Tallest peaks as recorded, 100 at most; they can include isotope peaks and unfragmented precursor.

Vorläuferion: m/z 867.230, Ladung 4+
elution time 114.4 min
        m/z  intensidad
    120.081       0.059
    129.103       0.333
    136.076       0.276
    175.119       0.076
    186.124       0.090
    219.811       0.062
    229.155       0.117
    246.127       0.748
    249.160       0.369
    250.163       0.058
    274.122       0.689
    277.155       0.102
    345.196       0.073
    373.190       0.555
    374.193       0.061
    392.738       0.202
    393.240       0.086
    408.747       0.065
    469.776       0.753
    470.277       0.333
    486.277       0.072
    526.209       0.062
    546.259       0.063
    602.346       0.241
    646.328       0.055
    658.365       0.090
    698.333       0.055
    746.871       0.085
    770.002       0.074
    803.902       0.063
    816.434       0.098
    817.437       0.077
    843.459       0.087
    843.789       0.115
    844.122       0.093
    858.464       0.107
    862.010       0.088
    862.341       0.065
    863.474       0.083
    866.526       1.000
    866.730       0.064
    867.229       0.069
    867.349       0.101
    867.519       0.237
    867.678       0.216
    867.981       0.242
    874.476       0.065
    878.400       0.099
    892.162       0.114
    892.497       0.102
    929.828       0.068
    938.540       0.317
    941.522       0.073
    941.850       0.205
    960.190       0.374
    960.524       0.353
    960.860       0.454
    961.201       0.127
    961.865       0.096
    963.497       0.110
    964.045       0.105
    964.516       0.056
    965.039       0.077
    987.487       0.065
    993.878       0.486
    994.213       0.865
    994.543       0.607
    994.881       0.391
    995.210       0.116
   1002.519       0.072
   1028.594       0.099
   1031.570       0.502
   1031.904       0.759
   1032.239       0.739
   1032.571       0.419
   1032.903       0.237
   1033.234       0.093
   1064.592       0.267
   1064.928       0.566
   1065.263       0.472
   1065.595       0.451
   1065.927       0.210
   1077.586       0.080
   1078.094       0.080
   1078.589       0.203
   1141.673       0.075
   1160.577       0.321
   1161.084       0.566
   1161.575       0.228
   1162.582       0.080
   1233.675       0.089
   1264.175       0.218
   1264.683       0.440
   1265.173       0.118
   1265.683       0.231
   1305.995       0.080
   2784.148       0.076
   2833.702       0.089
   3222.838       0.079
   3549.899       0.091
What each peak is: 175.119 is y1 +R, 392.738 is y7²⁺, 938.540 is y9 +PG, 469.776 is y9²⁺, 602.346 is y12²⁺ +PPA, 964.045 is y19²⁺, 1141.673 is y22²⁺ +KVK, 892.162 is y26³⁺, 960.190 is y28³⁺ +GF, 993.878 is y29³⁺ +T, 1031.570 is y30³⁺ +L, 1064.592 is y31³⁺ +V, 274.122 is b2 +C[+57.0215]L, 373.190 is b3 +V, 486.277 is b4 +L, 1264.175 is b24²⁺, 186.124 is y3-H2O²⁺, 246.127 is a2, 345.196 is a3, 120.081 is immonium F, 136.076 is immonium Y, 374.193 is b3+i, 393.240 is y7²⁺+i, 470.277 is y9²⁺+i, 892.497 is y26³⁺+i, 960.524 is y28³⁺+i, 960.860 is y28³⁺+2i, 961.201 is y28³⁺+3i, 994.213 is y29³⁺+i, 994.543 is y29³⁺+2i, 994.881 is y29³⁺+3i, 1031.904 is y30³⁺+i, 1032.239 is y30³⁺+2i, 1032.571 is y30³⁺+3i, 1064.928 is y31³⁺+i, 1065.263 is y31³⁺+2i, 1065.595 is y31³⁺+3i, 1264.683 is b24²⁺+i, 1265.173 is b24²⁺+2i, 1265.683 is b24²⁺+3i
Match: C[+57.0215]LVLTGFGGYDKVKLQSRPAAPPAPGPGQLTLR with an M+1 precursor - fairly high, 90%
PTMs: carbamidomethylation on C1 | Calculated mass: 3463.8762 Da | Measured neutral mass: 3464.891 Da (M+1 peak)

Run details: The sample originates from Homo sapiens. The digest was prepared with trypsin. Which fragmentation method? HCD.